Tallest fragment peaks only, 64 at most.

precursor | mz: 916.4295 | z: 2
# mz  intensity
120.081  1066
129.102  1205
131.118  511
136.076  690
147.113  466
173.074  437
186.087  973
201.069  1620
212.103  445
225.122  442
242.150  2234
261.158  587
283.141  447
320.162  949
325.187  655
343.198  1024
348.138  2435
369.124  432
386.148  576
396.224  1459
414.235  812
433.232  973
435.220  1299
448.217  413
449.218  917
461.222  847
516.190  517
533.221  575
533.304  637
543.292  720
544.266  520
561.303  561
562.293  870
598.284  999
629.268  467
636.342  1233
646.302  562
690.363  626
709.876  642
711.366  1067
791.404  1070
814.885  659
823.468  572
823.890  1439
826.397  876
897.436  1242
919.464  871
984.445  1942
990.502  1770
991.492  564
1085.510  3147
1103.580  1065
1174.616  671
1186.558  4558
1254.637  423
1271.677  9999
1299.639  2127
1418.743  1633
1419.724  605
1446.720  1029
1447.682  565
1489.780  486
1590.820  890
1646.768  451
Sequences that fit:
1) ANPCFLTTSADLYSSNK	99%
PTMs: none
Elemental formula: C79H122N20O28S
Backbone bonds with an ion: 13 of 16
Residues whose order the peaks leave open: A1-N2, T8-S9
Identified fragments: {"y1": 147.113, "y2": 261.158, "y4": 435.220, "y5": 598.284, "y6": 711.366, "y7": 826.397, "y8": 897.436, "y8^2+": 449.218, "y10": 1085.510, "y11": 1186.558, "y12": 1299.639, "y13": 1446.720, "y15": 1646.768, "y15^2+": 823.890, "b2": 186.087, "b3": 283.141, "b4": 386.148, "b5": 533.221, "b6": 646.302, "y1-18": 129.102, "y15-18^2+": 814.885, "b4-17": 369.124, "b5-17": 516.190, "b6-17": 629.268, "int. PC-28": 173.074, "int. PC": 201.069, "int. NP": 212.103, "int. PCF": 348.138, "int. PCFL": 461.222, "Imm-F": 120.081, "Imm-Y": 136.076}

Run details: The sample was obtained from Akkermansia muciniphila ATCC BAA-835. Digest: trypsin. Instrument: Orbitrap Exploris 480; fragmentation: HCD.